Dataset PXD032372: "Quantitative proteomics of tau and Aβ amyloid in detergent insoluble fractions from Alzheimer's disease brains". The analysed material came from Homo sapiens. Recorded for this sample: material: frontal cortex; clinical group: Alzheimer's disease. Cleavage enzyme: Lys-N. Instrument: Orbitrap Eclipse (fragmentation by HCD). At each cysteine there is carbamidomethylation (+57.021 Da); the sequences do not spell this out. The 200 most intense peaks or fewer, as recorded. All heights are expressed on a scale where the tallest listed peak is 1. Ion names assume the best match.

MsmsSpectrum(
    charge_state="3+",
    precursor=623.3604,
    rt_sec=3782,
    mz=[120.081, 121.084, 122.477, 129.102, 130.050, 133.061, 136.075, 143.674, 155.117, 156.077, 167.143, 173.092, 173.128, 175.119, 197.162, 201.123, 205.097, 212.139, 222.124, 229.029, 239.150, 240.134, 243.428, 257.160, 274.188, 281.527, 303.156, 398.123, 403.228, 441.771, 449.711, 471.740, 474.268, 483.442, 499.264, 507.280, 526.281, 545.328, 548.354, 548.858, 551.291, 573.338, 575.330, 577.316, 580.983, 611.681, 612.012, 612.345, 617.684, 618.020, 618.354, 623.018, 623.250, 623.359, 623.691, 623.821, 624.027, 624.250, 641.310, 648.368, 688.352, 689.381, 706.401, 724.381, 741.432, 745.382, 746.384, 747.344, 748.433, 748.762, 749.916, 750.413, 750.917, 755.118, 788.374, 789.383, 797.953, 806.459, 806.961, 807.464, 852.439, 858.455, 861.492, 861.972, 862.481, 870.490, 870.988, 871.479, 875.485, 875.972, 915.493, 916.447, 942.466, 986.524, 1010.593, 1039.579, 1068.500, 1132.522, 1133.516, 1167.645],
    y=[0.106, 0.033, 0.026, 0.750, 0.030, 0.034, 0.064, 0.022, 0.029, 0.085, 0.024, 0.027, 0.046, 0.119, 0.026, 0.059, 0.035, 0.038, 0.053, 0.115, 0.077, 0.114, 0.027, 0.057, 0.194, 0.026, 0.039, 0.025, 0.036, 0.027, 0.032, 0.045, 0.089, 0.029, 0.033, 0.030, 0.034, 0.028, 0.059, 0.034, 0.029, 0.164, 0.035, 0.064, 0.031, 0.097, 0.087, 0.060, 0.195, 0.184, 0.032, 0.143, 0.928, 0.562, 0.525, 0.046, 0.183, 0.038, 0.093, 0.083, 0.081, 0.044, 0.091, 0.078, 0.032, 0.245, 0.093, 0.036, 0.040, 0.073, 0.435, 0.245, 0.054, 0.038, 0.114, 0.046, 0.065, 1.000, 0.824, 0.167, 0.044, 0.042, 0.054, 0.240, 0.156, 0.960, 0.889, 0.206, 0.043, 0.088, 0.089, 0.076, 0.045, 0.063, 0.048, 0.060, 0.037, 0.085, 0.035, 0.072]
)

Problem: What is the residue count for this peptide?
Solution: The peptide has 18 residues.

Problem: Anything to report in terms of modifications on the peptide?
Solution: No, nothing to report.

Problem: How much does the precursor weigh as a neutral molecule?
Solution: Mass (neutral) 1867.059 Da, computed as (m/z − 1.00728) × 3.

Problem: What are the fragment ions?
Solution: 175.119 -> y1 +R | 274.188 -> y2 +V | 403.228 -> y3 +E | 474.268 -> y4 +A | 573.338 -> y5 +V | 688.352 -> y6 +D | 745.382 -> y7 +G | 858.455 -> y8 +L | 915.493 -> y9 +G | 986.524 -> y10 +A | 706.401 -> y14^2 | 749.916 -> y15^2 +S | 806.459 -> y16^2 +I | 870.490 -> y17^2 +Q | 257.160 -> b2 +KQ | 441.771 -> b8^2 | 1010.593 -> b10 +AG | 648.368 -> b13^2 +LGD | 797.953 -> b16^2 +VAE | 861.492 -> y17-H2O^2 | 861.972 -> y17-NH3^2 | 239.150 -> b2-H2O | 240.134 -> b2-NH3 | 120.081 -> b2-H2O^2 | 689.381 -> b14-NH3^2 | 617.684 -> parent-NH3^3 | 623.359 -> parent^3 | 173.128 -> internal-IS-CO | 201.123 -> internal-IS | 618.020 -> parent-NH3^3 13C | 618.354 -> parent-NH3^3 13C2 | 623.691 -> parent^3 13C | 624.027 -> parent^3 13C2 | 746.384 -> y7 13C | 750.413 -> y15^2 13C | 750.917 -> y15^2 13C2 | 806.961 -> y16^2 13C | 807.464 -> y16^2 13C2 | 862.481 -> y17-NH3^2 13C | 870.988 -> y17^2 13C

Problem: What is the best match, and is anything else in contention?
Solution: KQISVRGLAGLGDVAEVR (confidence 0.99)

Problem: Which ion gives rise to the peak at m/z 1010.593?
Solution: m/z 1010.593 represents b10, namely the first 10 residues (KQISVRGLAG), charge 1+.

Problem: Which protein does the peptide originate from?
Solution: Glycogen phosphorylase, brain form (PYGB, P11216), residues 12 to 29.

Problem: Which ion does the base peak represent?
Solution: The signal at m/z 806.459 corresponds to y16^2, namely the last 16 residues (ISVRGLAGLGDVAEVR), charge 2+.

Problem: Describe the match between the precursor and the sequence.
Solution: The error is -2.4 ppm, given a calculated m/z of 623.3619.